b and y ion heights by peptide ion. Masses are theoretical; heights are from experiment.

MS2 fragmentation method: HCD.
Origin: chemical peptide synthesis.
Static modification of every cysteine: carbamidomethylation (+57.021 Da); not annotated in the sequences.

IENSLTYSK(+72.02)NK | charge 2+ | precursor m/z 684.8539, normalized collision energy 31
• 147.113, 1.00 <y1>
• 243.134, 0.66 <b2>
• 261.156, 0.28 <y2>
• 357.177, 0.08 <b3>
• 461.272, 0.15 <y3>
• 463.253, 0.01 <y7++>
• 548.304, 0.56 <y4>
• 711.367, 0.31 <y5>
• 812.415, 0.72 <y6>
• 925.499, 0.07 <y7>
• 1012.531, 0.10 <y8>
• 1108.552, 0.01 <b9>
• 1126.574, 0.19 <y9>

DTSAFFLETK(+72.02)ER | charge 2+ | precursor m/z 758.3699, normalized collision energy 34
• 175.119, 0.25 <y1>
• 217.082, 0.17 <b2>
• 304.114, 0.08 <b3>
• 304.162, 0.08 <y2>
• 375.151, 0.10 <b4>
• 504.278, 0.09 <y3>
• 522.219, 0.08 <b5>
• 571.298, 0.01 <y8++>
• 605.325, 0.34 <y4>
• 669.288, 0.02 <b6>
• 734.368, 0.53 <y5>
• 847.452, 0.76 <y6>
• 994.520, 1.00 <y7>
• 1141.589, 0.71 <y8>
• 1212.626, 0.17 <y9>
• 1299.658, 0.12 <y10>

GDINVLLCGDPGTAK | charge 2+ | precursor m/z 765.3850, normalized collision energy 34
• 147.113, 0.04 <y1>
• 173.056, 0.02 <b2>
• 218.150, 0.04 <y2>
• 286.140, 0.09 <b3>
• 319.198, 0.03 <y3>
• 376.219, 0.03 <y4>
• 400.183, 0.11 <b4>
• 473.272, 1.00 <y5>
• 499.251, 0.14 <b5>
• 588.299, 0.03 <y6>
• 612.335, 0.04 <b6>
• 645.320, 0.10 <y7>
• 725.419, 0.02 <b7>
• 805.351, 0.27 <y8>
• 918.435, 0.29 <y9>
• 942.471, 0.01 <b9>
• 1031.519, 0.33 <y10>
• 1130.587, 0.09 <y11>
• 1244.630, 0.04 <y12>

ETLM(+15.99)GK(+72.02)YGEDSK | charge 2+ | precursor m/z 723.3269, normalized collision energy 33
• 147.113, 0.86 <y1>
• 231.098, 0.18 <b2>
• 234.145, 0.56 <y2>
• 349.172, 0.24 <y3>
• 478.214, 0.11 <y4>
• 478.222, 0.11 <y8++>
• 535.236, 0.73 <y5>
• 698.299, 0.99 <y6>
• 898.415, 0.16 <y7>
• 955.437, 1.00 <y8>
• 1102.472, 0.35 <y9>
• 1215.556, 0.10 <y10>

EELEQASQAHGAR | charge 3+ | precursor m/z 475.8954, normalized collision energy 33
• 175.119, 0.19 <y1>
• 220.622, 0.16 <y4++>
• 246.156, 0.14 <y2>
• 256.140, 0.16 <y5++>
• 259.092, 0.44 <b2>
• 303.178, 0.92 <y3>
• 363.686, 0.52 <y7++>
• 399.204, 0.67 <y8++>
• 440.236, 0.86 <y4>
• 463.234, 0.14 <y9++>
• 511.274, 1.00 <y5>
• 527.755, 0.17 <y10++>
• 639.332, 0.44 <y6>
• 726.364, 0.73 <y7>
• 797.401, 0.77 <y8>
• 925.460, 0.23 <y9>

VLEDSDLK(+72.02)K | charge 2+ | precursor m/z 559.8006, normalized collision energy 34
• 147.113, 0.15 <y1>
• 213.160, 0.40 <b2>
• 331.690, 0.01 <y5++>
• 342.202, 0.02 <b3>
• 347.229, 0.53 <y2>
• 457.229, 0.01 <b4>
• 460.313, 0.20 <y3>
• 510.266, 0.06 <y8++>
• 544.261, 0.01 <b5>
• 575.340, 0.09 <y4>
• 659.288, 0.01 <b6>
• 662.372, 0.30 <y5>
• 777.399, 0.48 <y6>
• 906.441, 1.00 <y7>
• 1019.526, 0.30 <y8>

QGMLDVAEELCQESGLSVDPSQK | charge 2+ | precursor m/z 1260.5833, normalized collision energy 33
• 147.113, 0.10 <y1>
• 186.087, 0.08 <b2>
• 317.128, 0.14 <b3>
• 459.256, 1.00 <y4>
• 574.283, 0.20 <y5>
• 760.384, 0.21 <y7>
• 1146.564, 0.11 <y11>
• 1434.653, 0.09 <y13>

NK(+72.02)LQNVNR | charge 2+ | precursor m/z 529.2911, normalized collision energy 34
• 175.119, 0.14 <y1>
• 289.162, 0.09 <y2>
• 315.166, 0.54 <b2>
• 388.230, 0.07 <y3>
• 428.250, 0.10 <b3>
• 472.270, 0.02 <y7++>
• 502.273, 0.21 <y4>
• 556.309, 0.01 <b4>
• 630.332, 0.50 <y5>
• 743.416, 1.00 <y6>
• 943.532, 0.03 <y7>

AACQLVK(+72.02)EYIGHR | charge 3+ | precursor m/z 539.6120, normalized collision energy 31
• 143.081, 0.62 <b2>
• 156.593, 0.02 <y2++>
• 175.119, 0.44 <y1>
• 185.103, 0.12 <y3++>
• 241.645, 0.05 <y4++>
• 323.177, 0.06 <y5++>
• 369.199, 1.00 <y3>
• 387.698, 0.01 <y6++>
• 482.283, 0.47 <y4>
• 487.756, 0.24 <y7++>
• 537.291, 0.24 <y8++>
• 568.276, 0.18 <b9++>
• 593.833, 0.15 <y9++>
• 645.347, 0.56 <y5>
• 657.862, 0.06 <y10++>
• 737.877, 0.05 <y11++>
• 774.389, 0.78 <y6>
• 974.505, 0.49 <y7>
• 1073.574, 0.35 <y8>
• 1186.658, 0.13 <y9>